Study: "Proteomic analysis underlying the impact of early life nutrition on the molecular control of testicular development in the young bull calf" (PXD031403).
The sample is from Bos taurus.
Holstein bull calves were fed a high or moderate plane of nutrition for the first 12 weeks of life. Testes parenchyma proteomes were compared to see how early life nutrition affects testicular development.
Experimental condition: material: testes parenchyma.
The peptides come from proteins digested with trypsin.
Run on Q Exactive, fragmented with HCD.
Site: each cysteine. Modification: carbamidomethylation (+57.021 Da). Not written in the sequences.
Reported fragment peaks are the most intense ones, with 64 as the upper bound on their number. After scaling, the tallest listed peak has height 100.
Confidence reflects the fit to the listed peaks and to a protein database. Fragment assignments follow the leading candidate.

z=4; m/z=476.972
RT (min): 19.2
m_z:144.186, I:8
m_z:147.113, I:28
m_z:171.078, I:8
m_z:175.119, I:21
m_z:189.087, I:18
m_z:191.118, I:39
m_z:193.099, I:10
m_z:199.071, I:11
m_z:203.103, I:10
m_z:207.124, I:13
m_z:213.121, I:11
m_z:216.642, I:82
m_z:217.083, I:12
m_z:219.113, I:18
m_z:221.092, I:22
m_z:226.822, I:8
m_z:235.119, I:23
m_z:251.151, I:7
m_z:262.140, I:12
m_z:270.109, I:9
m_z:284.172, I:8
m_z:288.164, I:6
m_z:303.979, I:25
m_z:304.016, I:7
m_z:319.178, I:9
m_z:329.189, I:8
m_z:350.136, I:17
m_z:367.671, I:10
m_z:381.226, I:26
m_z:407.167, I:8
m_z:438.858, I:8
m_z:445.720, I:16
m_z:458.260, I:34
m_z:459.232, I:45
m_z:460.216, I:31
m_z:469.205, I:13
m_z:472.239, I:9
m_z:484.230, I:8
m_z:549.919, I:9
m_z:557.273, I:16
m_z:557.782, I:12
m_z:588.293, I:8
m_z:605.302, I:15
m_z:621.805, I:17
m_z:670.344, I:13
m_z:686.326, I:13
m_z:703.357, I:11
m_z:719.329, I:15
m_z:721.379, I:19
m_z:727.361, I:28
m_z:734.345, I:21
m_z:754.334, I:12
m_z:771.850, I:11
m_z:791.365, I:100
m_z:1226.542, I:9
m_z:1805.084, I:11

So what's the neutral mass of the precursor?
1903.859 Da = 4 × (m/z − 1.00728).

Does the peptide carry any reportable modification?
No, none.

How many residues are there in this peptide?
17 residues in total.

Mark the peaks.
147.11 y1 +K; 284.17 y2 +H; 381.23 y3 +P; 191.12 y3++; 557.27 y9++; 621.81 y10++ +E; 686.33 y11++ +E; 771.85 y13++ +GN; 219.11 b2 +FA; 734.35 y12-H2O++

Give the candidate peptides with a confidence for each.
FAGSGNEENRNNAYPHK [secure]

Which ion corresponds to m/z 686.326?
The signal at m/z 686.326 is annotated y11++: the last 11 residues (EENRNNAYPHK), charge 2+.

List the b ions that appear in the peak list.
b2.